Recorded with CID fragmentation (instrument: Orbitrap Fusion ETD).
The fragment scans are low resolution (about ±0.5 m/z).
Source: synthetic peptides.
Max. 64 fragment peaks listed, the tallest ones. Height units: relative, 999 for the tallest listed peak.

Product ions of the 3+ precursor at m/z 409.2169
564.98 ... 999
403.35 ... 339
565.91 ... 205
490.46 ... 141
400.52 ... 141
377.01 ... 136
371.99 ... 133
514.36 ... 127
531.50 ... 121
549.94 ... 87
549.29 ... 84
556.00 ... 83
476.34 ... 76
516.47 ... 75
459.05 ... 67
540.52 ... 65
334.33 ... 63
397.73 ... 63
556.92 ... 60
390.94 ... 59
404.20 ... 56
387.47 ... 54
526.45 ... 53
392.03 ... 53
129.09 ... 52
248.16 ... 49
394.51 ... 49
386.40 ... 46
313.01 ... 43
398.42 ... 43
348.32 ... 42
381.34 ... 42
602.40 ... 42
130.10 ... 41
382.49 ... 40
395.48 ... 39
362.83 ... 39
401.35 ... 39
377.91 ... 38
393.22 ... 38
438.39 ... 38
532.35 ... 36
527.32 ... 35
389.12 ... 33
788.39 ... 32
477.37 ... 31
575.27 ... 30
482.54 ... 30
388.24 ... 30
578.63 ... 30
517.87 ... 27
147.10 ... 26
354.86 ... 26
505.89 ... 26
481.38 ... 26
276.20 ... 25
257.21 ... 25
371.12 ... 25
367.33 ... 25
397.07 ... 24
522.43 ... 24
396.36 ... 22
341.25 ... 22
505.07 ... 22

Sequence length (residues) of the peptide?
12 residues in total.

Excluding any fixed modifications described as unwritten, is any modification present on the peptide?
No modifications to list.

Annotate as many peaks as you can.
  147.10 y1 +K
  602.40 y7
  788.39 y8 +W
  564.98 y11++ +PDK
  377.01 y11+++
  514.36 y6-NH3
  556.00 y11-H2O++
  531.50 b11-H2O++ or y6

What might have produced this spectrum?
PPDKWAQGAGAK
Match confidence: 99%
Lower-ranked matches: none close

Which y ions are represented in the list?
y1, y7, y8 and y11.

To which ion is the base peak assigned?
The ion y11++ accounts for m/z 564.98: the last 11 residues (PDKWAQGAGAK), charge 2+.